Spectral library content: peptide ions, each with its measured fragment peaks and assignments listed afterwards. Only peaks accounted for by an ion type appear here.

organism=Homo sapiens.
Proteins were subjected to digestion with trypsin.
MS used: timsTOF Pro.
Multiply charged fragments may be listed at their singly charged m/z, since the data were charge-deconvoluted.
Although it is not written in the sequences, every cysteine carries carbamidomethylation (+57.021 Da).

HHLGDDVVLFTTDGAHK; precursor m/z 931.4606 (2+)
275.128|3 [b2]
401.167|3 [int(LGDD)]
560.259|13 [b5]
774.367|2 [b7]
789.882|5 [b15²⁺]
873.415|4 [b8]
876.428|5 [y8]
922.465|23 [p-H2O²⁺]
986.497|2 [b9]
989.521|6 [y9]
1088.585|3 [y10]
1133.579|3 [b10]
1715.810|14 [b16]
1724.874|5 [y16]
1861.924|100 [p]
Estimated probability: 0.99